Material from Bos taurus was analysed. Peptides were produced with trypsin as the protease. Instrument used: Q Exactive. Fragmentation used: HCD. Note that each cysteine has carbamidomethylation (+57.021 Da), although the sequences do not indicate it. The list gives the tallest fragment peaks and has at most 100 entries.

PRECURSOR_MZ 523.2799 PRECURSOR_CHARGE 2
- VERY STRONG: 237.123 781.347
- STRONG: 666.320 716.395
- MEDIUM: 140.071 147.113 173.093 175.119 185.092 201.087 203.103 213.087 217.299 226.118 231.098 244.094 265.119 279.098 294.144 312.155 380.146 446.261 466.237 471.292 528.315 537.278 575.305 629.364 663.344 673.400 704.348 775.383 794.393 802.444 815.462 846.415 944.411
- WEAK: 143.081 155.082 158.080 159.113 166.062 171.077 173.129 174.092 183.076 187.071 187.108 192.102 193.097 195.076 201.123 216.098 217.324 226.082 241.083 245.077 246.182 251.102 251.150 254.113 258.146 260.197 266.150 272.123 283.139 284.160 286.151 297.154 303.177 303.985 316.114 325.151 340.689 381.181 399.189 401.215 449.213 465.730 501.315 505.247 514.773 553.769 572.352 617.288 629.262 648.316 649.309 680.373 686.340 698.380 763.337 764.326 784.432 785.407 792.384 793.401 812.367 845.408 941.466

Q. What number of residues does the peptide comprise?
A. Residues: 10.

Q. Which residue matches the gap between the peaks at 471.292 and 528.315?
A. Subtraction gives 57.023, which matches the residue mass of glycine (G) (57.021).

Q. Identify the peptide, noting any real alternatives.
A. ETVSTGPQVK
Conf.: almost certain

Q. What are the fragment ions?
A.
* 147.113 = y1
* 246.182 = y2
* 471.292 = y4
* 528.315 = y5
* 629.364 = y6
* 716.395 = y7
* 815.462 = y8
* 231.098 = b2
* 698.380 = y7-H2O
* 213.087 = b2-H2O
* 312.155 = b3-H2O
* 399.189 = b4-H2O
* 203.103 = a2
Another precursor seems to contribute: TYDEAYQR (2+, m/z 523.23): y1 175.119, b2 265.119, y2 303.177, b3 380.146, y4 537.278, y5 666.320, y6 781.347, y7 944.411